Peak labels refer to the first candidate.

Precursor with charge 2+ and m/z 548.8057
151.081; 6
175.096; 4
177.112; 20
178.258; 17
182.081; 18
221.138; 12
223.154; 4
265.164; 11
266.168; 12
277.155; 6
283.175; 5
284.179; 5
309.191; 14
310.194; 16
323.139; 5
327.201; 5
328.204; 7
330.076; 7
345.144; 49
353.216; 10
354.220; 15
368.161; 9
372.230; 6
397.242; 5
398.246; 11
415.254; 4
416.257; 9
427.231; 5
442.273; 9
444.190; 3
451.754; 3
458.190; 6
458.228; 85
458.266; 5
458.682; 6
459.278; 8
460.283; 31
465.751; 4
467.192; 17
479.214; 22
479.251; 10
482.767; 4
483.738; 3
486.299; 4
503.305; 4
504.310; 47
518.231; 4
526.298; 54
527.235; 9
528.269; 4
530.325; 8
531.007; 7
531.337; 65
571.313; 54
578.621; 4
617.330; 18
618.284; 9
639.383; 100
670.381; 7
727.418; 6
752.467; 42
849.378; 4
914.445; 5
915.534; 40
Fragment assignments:
| m/z | ion |
|---|---|
| 182.081 | y(1) |
| 345.144 | y(2) |
| 458.228 | y(3) |
| 571.313 | y(4) |
| 670.381 | y(5) |
| 427.231 | b(4) |
| 526.298 | b(5) |
| 639.383 | b(6) |
| 752.467 | b(7) |
| 915.534 | b(8) |
| 277.155 | int LY |
| 327.201 | int VQV |
Top candidate: AQVQVLLYY
Reliability: confident, 99%
Theoretical neutral mass: 1095.5964 Da
Matched intensity: 46%
Species: Homo sapiens
Precursor neutral mass: 1095.597 Da

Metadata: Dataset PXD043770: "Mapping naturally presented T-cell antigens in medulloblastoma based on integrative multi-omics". Organism: Homo sapiens. Sample conditions: material: brain tumor tissue; clinical group: medulloblastoma; extract: HLA class I immunoprecipitation (W6/32). A protease was not used on the sample before the peptides were measured. MS/MS on Orbitrap Fusion Lumos, fragmentation by CID.